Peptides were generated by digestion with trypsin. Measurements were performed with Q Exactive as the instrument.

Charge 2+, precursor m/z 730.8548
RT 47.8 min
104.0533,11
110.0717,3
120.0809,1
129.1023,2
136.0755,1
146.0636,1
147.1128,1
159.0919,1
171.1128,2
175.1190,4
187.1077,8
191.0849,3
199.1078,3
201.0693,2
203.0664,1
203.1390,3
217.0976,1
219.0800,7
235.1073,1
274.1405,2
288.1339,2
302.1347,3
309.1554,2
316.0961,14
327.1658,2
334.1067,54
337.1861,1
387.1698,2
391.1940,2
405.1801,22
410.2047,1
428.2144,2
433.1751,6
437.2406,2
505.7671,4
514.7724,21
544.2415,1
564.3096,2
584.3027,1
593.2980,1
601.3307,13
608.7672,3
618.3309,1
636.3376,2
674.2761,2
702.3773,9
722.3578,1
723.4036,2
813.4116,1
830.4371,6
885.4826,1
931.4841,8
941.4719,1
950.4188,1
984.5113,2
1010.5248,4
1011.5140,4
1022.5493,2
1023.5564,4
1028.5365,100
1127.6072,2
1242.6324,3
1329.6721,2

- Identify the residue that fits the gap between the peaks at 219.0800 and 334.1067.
  The step is 115.0267; aspartate (D) has residue mass 115.0269 and matches it.

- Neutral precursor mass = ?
  1459.695 Da, found by subtracting 1.00728 from the m/z and multiplying the difference by 2.

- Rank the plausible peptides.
  MSDVPTQTPLSER (99%)

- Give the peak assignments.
  175.1190 = y1, 391.1940 = y3, 601.3307 = y5, 702.3773 = y6, 830.4371 = y7, 931.4841 = y8, 1028.5365 = y9, 514.7724 = y9^2+, 1127.6072 = y10, 564.3096 = y10^2+, 1242.6324 = y11, 1329.6721 = y12, 219.0800 = b2, 334.1067 = b3, 433.1751 = b4, 584.3027 = y5-17, 813.4116 = y7-17, 1010.5248 = y9-18, 1011.5140 = y9-17, 505.7671 = y9-18^2+, 201.0693 = b2-18, 316.0961 = b3-18, 191.0849 = a2, 405.1801 = a4, 171.1128 = int(PT-28), 199.1078 = int(PT), 203.0664 = int(SD), 302.1347 = int(SDV), 309.1554 = int(PTQ-18), 327.1658 = int(PTQ), 428.2144 = int(PTQT), 104.0533 = Imm-M

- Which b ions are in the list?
  b2, b3 and b4.